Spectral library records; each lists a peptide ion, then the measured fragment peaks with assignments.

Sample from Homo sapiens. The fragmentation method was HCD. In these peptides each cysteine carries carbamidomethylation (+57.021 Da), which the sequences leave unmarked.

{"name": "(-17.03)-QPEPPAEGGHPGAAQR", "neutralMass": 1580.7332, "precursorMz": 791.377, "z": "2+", "msms": [[102.056, 0.14, "E immonium"], [105.217, 0.02], [110.072, 0.12, "H immonium"], [116.071, 0.04], [126.056, 0.03], [129.066, 0.02, "int GA"], [129.103, 0.03], [141.103, 0.03, "int PA-CO"], [155.082, 0.03, "int PG"], [167.118, 0.03], [167.512, 0.02], [169.098, 0.09, "int PA"], [175.120, 0.19, "y1"], [181.098, 0.18, "a2"], [191.082, 0.03, "b2-H2O"], [193.203, 0.02], [197.414, 0.03], [200.104, 0.03, "int AQ"], [207.123, 0.03], [209.093, 0.18, "b2"], [212.141, 0.03], [227.103, 0.52, "int PE"], [238.120, 0.03], [266.151, 0.14, "int PPA"], [278.715, 0.02], [298.141, 0.04, "int PAE"], [303.499, 0.02], [306.146, 0.04], [338.135, 0.18, "b3"], [353.158, 0.03], [367.199, 0.08], [374.216, 0.11, "y3"], [377.185, 0.03], [395.194, 0.24, "int EPPA"], [435.188, 0.12, "b4"], [464.694, 0.03], [502.274, 0.05, "y5"], [504.247, 0.13, "a5"], [515.751, 0.03], [532.240, 0.03, "b5"], [539.296, 0.05], [549.244, 0.05, "int PAEGGH"], [559.985, 0.02], [565.774, 0.04, "y12-NH3^2"], [574.286, 0.24, "y12^2"], [581.648, 0.02], [582.301, 0.11, "y6-NH3"], [599.328, 1.00, "y6"], [603.280, 0.04, "b6"], [618.300, 0.04], [622.813, 0.74, "y13^2"], [637.315, 0.03], [646.297, 0.09], [695.204, 0.02], [736.384, 0.10, "y7"], [763.456, 0.10], [793.406, 0.11, "y8"], [850.431, 0.62, "y9"], [955.440, 0.07], [979.473, 0.38, "y10"], [983.418, 0.03, "b10"], [1050.506, 0.13, "y11"], [1147.567, 0.38, "y12"], [1244.606, 0.04, "y13"]]}
Chance of being right: 0.99

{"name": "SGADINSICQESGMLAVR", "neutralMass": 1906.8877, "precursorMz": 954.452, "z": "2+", "msms": [[110.072, 0.07], [120.082, 0.32], [129.103, 0.26], [136.076, 0.08], [145.061, 0.16, "b2"], [147.113, 0.18], [175.120, 0.38, "y1"], [186.089, 0.07], [201.123, 0.15], [213.159, 0.06], [216.098, 0.08, "b3"], [218.151, 0.15], [219.151, 0.05], [233.165, 0.19], [261.160, 0.23], [263.103, 0.17], [270.145, 0.05], [274.186, 0.06, "y2"], [284.159, 0.05], [285.157, 0.06], [297.155, 0.07, "int INS-H2O"], [313.115, 0.07, "b4-H2O"], [315.167, 0.36, "int INS"], [331.125, 0.65, "b4"], [332.194, 1.00], [338.207, 0.07], [345.223, 0.15, "y3"], [361.189, 0.15], [361.245, 0.07], [362.173, 0.17], [376.188, 0.83], [410.172, 0.15], [416.215, 0.18, "a5"], [426.196, 0.06, "b5-H2O"], [431.263, 0.33], [432.217, 0.05], [444.212, 0.07, "b5"], [458.306, 0.08, "y4"], [475.257, 0.15], [489.301, 0.07], [495.263, 0.35], [523.256, 0.28], [540.240, 0.05, "b6-H2O"], [547.247, 0.05], [578.331, 0.40], [594.327, 0.16], [595.320, 0.07], [622.325, 0.07], [646.375, 0.09, "y6"], [678.349, 0.26], [693.351, 0.15], [696.354, 0.19], [733.411, 0.29, "y7"], [807.403, 0.15], [862.442, 0.24, "y8"], [936.482, 0.19], [937.521, 0.19], [990.499, 0.28, "y9"], [1133.501, 0.06, "y10-NH3"], [1150.537, 0.97, "y10"], [1263.627, 0.25, "y11"], [1350.654, 0.47, "y12"], [1447.663, 0.08, "y13-NH3"], [1464.692, 0.50, "y13"]]}
Chance of being right: 0.99

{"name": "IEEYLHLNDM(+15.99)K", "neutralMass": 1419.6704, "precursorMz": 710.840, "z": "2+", "msms": [[110.071, 0.13, "H immonium"], [129.102, 0.39, "y1-H2O"], [130.086, 0.16, "y1-NH3"], [136.075, 0.22, "Y immonium"], [147.112, 0.21, "y1"], [157.133, 0.23], [183.112, 0.08], [185.128, 0.27], [200.139, 1.00, "int LN-CO"], [215.138, 0.80, "a2"], [228.134, 0.60, "int LN"], [230.150, 0.34, "y2-CH4SO"], [243.133, 0.85, "b2"], [259.091, 0.07, "int EE"], [293.111, 0.08, "int EY"], [294.147, 0.83, "y2"], [312.155, 0.16], [340.147, 0.07], [357.175, 0.45], [372.176, 0.57, "b3"], [422.153, 0.17, "int EEY"], [450.753, 0.07], [459.215, 0.15, "y4-CH4SO"], [480.217, 0.22, "int HLND"], [507.245, 0.14, "a4"], [523.215, 0.27, "y4"], [525.254, 0.07, "y8^2"], [535.238, 0.20, "b4"], [548.772, 0.07], [554.281, 0.14], [557.779, 0.16, "y9-CH4SO^2"], [572.300, 0.18, "y5-CH4SO"], [580.770, 0.16, "y9-H2O^2"], [589.777, 0.19, "y9^2"], [613.294, 0.08], [622.299, 0.14, "y10-CH4SO^2"], [636.302, 0.46, "y5"], [648.324, 0.14, "b5"], [654.299, 0.32, "y10^2"], [669.832, 0.07], [678.838, 0.50, "parent-CH4SO^2"], [701.376, 0.07], [756.360, 0.15], [757.379, 0.07], [773.358, 0.73, "y6"], [785.377, 0.28, "b6"], [822.441, 0.22, "y7-CH4SO"], [847.420, 0.08], [886.443, 0.37, "y7"], [898.462, 0.19, "b7"], [900.496, 0.73], [934.397, 0.15], [985.500, 0.17, "y8-CH4SO"], [1049.500, 0.21, "y8"], [1050.518, 0.08], [1063.580, 0.28], [1064.563, 0.17], [1096.544, 0.08], [1114.549, 0.21, "y9-CH4SO"], [1127.537, 0.49, "b9"], [1174.592, 0.08], [1178.556, 0.23, "y9"], [1192.607, 0.24], [1243.589, 0.07, "y10-CH4SO"]]}
Chance of being right: 0.99

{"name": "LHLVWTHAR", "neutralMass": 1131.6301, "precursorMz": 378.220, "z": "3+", "msms": [[110.073, 0.98, "H immonium"], [127.088, 0.06], [130.066, 0.35], [132.082, 0.05], [138.067, 0.06], [158.094, 0.04, "y1-NH3"], [159.093, 0.54, "W immonium"], [166.062, 0.36], [170.061, 0.04], [175.120, 0.26, "y1"], [178.135, 0.24], [181.110, 0.03, "int HA-CO"], [185.166, 0.41, "int LV-CO"], [187.088, 0.06], [190.135, 0.04], [192.113, 0.27, "y3^2"], [205.146, 0.03], [206.130, 0.03], [209.105, 0.07, "int HA"], [211.120, 0.03, "int TH-CO"], [213.162, 0.07, "int LV"], [223.157, 0.52, "a2"], [229.132, 0.05, "y2-NH3"], [234.125, 0.31, "y4-NH3^2"], [239.116, 0.08, "int TH"], [242.637, 0.07, "y4^2"], [246.158, 0.45, "y2"], [251.152, 1.00, "b2"], [254.657, 0.08], [258.162, 0.04, "int VW-CO"], [286.156, 0.05, "int VW"], [327.164, 0.15, "y5-NH3^2"], [331.262, 0.05], [332.211, 0.16], [334.522, 0.07], [335.677, 0.15, "y5^2"], [340.525, 0.51, "y8^3"], [348.180, 0.04], [350.222, 0.11, "int HLV"], [364.237, 0.26, "b3"], [366.192, 0.09, "y3-NH3"], [376.206, 0.04, "y6-H2O^2"], [383.218, 0.72, "y3"], [385.213, 0.09, "y6^2"], [440.239, 0.04], [441.754, 0.06, "y7^2"], [463.306, 0.09, "b4"], [466.257, 0.08, "y4-H2O"], [467.241, 0.06, "y4-NH3"], [484.267, 0.65, "y4"], [508.302, 0.03], [510.286, 0.04, "y8^2"], [510.785, 0.07], [536.302, 0.04, "int HLVW"], [619.338, 0.03], [622.349, 0.04], [626.322, 0.03], [637.349, 0.03], [652.335, 0.06, "y5-H2O"], [653.324, 0.08, "y5-NH3"], [670.347, 0.85, "y5"], [735.430, 0.03], [769.418, 0.31, "y6"], [882.500, 0.10, "y7"]]}
Chance of being right: 0.99

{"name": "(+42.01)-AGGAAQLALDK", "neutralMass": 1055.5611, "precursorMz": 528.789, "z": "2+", "msms": [[114.055, 0.06, "b1"], [120.081, 0.65], [129.103, 0.10, "y1-H2O"], [130.066, 0.05], [130.087, 0.08, "y1-NH3"], [131.118, 0.06], [136.076, 0.04], [141.066, 0.04], [147.113, 0.14, "y1"], [152.071, 0.05], [171.077, 0.17, "b2"], [186.088, 0.06, "int GGA"], [200.103, 0.04, "a3"], [228.098, 0.53, "b3"], [233.165, 1.00], [249.160, 0.32], [257.125, 0.05, "int GGAA"], [261.160, 0.31], [262.140, 0.15, "y2"], [265.154, 0.03], [277.155, 0.10], [299.135, 0.32, "b4"], [318.182, 0.04], [327.130, 0.03], [333.192, 0.07], [345.142, 0.03], [363.167, 0.05], [370.172, 0.10, "b5"], [375.224, 0.13, "y3"], [381.178, 0.04], [398.168, 0.06], [404.232, 0.03], [416.177, 0.10], [436.220, 0.04], [446.261, 0.18, "y4"], [452.216, 0.03], [475.268, 0.05], [507.258, 0.05], [523.248, 0.05], [559.347, 0.15, "y5"], [611.317, 0.10, "b7"], [618.298, 0.21], [631.307, 0.08], [636.302, 0.03], [669.397, 0.03, "y6-H2O"], [670.380, 0.08, "y6-NH3"], [687.405, 0.17, "y6"], [691.339, 0.03], [739.327, 0.04], [748.364, 0.27], [750.342, 0.07], [758.442, 0.37, "y7"], [762.342, 0.07], [765.363, 0.05], [766.357, 0.03], [778.338, 0.12], [780.353, 0.32], [796.348, 0.59], [829.480, 0.08, "y8"], [909.413, 0.04], [911.428, 0.04], [925.403, 0.06], [927.419, 0.05], [943.391, 0.13]]}
Chance of being right: 0.99